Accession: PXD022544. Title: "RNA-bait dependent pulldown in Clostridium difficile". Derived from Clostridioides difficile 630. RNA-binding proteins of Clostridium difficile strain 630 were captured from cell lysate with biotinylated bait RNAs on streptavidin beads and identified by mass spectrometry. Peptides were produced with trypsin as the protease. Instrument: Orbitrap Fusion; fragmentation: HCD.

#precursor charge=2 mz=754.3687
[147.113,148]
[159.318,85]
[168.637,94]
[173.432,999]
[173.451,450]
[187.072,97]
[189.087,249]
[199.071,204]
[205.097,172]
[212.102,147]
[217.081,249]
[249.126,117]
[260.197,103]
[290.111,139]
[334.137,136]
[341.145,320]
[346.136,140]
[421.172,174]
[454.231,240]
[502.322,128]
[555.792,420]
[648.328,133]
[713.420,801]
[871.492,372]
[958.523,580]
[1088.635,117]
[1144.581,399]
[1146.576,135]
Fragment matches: y1+ (147.113); y2+ (260.197); y4+ (502.322); y6+ (713.420); y8+ (871.492); y9+ (958.523); y11+ (1144.581); b2+ (217.081); b4+ (421.172); b2-H2O+ (199.071); b3-H2O+ (346.136); a2+ (189.087); GE internal (187.072); FG internal (205.097); PN internal (212.102); TF internal (249.126); FGE internal (334.137); PNE internal (341.145); PNEL internal (454.231)
Candidate peptides:
- DTFGESGTPNELLK (high)
Modified residues: none
Elemental formula: C65H102N16O25
Precursor error: +1.8 ppm
Species: Clostridioides difficile
Neutral mass: 1506.723 Da
Order not fixed by the main ion series: D1-T2, G7-T8, P9-N10, E11-L12